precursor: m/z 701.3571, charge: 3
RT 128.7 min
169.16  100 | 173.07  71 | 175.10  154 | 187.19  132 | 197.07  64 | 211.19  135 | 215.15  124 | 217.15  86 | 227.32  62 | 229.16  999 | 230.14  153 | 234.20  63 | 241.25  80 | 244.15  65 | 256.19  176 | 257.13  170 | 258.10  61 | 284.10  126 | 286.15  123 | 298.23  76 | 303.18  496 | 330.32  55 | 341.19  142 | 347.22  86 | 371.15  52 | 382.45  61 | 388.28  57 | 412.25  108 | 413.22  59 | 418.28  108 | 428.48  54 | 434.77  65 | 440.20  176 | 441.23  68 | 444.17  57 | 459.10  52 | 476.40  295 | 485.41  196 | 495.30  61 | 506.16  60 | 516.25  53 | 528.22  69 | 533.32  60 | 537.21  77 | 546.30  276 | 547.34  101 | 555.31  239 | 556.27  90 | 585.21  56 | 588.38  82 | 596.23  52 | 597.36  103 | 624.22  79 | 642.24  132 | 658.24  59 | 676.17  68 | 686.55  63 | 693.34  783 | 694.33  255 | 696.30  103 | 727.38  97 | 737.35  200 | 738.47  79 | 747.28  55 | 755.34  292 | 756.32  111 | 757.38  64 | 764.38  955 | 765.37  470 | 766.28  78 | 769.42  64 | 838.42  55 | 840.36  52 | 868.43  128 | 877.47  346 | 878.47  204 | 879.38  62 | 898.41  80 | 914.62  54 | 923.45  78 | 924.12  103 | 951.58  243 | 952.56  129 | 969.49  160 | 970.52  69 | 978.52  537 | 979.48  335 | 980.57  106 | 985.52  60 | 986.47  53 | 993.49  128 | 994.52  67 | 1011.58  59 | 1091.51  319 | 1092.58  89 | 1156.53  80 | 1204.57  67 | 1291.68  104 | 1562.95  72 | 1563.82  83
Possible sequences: not identified

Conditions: The study covers Homo sapiens and Mus musculus. Conditions of this sample: extract: in-gel tryptic digest. Proteins were subjected to digestion with trypsin. Precursors were fragmented using HCD; instrument: Orbitrap Fusion Lumos. Fragments were measured at unit resolution, so match them within 0.5 m/z.